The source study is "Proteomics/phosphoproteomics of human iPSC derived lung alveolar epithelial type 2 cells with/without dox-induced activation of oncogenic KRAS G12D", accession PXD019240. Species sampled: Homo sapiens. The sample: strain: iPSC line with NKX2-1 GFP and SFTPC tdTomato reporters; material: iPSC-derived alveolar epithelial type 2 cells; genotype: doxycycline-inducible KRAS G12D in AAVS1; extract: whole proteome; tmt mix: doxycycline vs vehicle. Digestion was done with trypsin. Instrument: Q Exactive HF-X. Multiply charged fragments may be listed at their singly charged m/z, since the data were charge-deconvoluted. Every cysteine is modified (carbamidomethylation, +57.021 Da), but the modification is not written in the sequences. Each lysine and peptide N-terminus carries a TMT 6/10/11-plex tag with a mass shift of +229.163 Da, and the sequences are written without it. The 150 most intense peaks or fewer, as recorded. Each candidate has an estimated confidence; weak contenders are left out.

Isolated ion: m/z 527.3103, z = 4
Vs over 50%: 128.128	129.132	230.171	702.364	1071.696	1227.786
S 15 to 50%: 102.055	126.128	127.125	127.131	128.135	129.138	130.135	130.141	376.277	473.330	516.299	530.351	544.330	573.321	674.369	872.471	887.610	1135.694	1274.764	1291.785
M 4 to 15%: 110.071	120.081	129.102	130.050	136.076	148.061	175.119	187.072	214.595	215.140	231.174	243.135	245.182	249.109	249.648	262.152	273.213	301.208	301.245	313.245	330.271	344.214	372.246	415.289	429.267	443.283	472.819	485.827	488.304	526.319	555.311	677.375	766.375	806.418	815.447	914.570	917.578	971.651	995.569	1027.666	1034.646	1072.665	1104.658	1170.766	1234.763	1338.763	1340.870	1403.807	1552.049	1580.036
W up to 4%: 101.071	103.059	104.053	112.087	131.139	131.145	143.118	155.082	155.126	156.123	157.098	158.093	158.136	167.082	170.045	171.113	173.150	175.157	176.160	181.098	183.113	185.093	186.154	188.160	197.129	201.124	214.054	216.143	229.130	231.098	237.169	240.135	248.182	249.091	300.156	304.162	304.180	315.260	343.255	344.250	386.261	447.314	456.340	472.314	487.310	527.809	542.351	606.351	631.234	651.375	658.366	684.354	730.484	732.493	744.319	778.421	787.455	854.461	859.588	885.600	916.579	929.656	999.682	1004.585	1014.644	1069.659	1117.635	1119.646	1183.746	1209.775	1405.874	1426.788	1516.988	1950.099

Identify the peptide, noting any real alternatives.
AAGSGELGVTM[Oxidation]KGPK, 99%

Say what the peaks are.
y1 376.28 | y2 473.33 | y2^2+ 237.17 | y3 530.35 | y4 887.61 | y5 1034.65 | y6 1135.69 | y7 1234.76 | y8 1291.79 | b1 301.21 | b2 372.25 | b3 429.27 | b4 516.30 | b5 573.32 | b6 702.36 | b7 815.45 | b8 872.47 | y6-CH4SO 1071.70 | y7-CH4SO 1170.77 | y8-CH4SO 1227.79 | y8-NH3 1274.76 | y9-CH4SO 1340.87 | y11-NH3^2+ 787.46 | b5-H2O 555.31 | b6-H2O 684.35 | b8-H2O 854.46 | a1 273.21 | a2 344.25 | a4 488.30 | a6 674.37 | int. GV-CO 129.10 | int. LG-CO 143.12 | int. GP 155.08 | int. GV 157.10 | int. LG 171.11 | int. VT-H2O 183.11 | int. GE 187.07 | int. VT 201.12 | int. EL-CO 215.14 | int. EL 243.14 | int. TM[Oxidation] 249.09 | int. GEL 300.16 | int. KG 415.29 | int. TM[Oxidation]K 606.35 | immonium E 102.06 | immonium M 104.05 | whole tag 230.17 | tag reporter 126.13 | tag reporter 127.13 | tag reporter 127.13 | tag reporter 128.13 | tag reporter 128.14 | tag reporter 129.13 | tag reporter 129.14 | tag reporter 130.14 | tag reporter 130.14 | tag reporter 131.14 | tag reporter 131.15 | immonium E iso1 103.06 | int. EL-CO iso1 216.14 | whole tag iso1 231.17

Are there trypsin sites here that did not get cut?
Number missed: 1, directly after K12.

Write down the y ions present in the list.
y1, y2, y3, y4, y5, y6, y7 and y8.

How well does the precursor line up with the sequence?
The theoretical value, m/z 527.3104, yields a relative error of -0.1 ppm.